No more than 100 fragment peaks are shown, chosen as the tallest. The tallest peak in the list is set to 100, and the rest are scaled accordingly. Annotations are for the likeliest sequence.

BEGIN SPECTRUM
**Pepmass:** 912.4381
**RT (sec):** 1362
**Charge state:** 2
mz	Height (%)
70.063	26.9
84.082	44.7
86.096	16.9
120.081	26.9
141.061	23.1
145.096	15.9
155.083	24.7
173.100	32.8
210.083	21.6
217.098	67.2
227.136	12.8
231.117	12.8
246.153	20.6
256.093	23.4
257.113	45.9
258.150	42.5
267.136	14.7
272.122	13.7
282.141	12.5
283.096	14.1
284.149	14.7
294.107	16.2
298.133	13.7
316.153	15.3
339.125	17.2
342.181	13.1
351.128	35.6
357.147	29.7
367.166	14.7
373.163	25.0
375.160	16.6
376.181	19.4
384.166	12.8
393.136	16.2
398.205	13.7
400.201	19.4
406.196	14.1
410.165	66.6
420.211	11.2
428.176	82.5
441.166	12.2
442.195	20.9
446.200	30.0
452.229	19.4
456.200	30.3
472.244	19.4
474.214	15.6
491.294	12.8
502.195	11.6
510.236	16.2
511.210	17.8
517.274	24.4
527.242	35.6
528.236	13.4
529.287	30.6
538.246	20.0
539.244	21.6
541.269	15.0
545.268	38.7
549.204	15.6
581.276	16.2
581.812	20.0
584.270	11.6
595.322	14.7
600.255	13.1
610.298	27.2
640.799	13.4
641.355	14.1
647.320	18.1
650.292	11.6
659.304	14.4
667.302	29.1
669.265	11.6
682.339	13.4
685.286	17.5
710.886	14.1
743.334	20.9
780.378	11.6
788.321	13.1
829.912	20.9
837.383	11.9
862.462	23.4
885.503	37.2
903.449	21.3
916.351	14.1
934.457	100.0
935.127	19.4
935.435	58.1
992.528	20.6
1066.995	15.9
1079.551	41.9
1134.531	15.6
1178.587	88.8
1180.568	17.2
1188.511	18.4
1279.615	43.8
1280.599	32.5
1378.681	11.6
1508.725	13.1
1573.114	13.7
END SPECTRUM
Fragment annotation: 934.457 y8, 1178.587 y10, 428.176 b5-H2O, 84.082 immonium K-NH3, 1279.615 y11, 258.150 y2-H2O, 545.268 b6, 527.242 b6-H2O, 1280.599 y11+i, 446.200 b5, 667.302 y5, 70.063 immonium P, 120.081 immonium F, 373.163 y3-H2O, 155.083 b2-H2O, 903.449 parent-H2O^2, 743.334 b8, 538.246 y4, 86.096 immonium L/I, 581.276 y10-NH3^2, 145.096 a2, 316.153 SEV internal, 541.269 y9^2, 659.304 PGIEFD internal, 528.236 b6-H2O+i, 342.181 PFP internal, 837.383 y7, 650.292 y5-NH3, 780.378 y6, 1378.681 y12
Peptide call: ATGSEVTPFPGIEFDEK
Match probability: 99%
PTMs: none
Chemical formula: C82H122N18O29
Explained intensity: 38%
Bonds covered: 9 of 16
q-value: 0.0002
Organism: Apis mellifera
Observed mass: 1822.862 Da
Stretches of unproven order: A1-E5, F14-K17

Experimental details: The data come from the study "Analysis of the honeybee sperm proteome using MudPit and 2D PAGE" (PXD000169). Biological source: Apis mellifera. Sample conditions: material: sperm; time: adult male, 2-3 weeks after emergence; method: MudPIT, strong cation exchange then C18, Agilent QTOF. The peptides come from proteins digested with trypsin.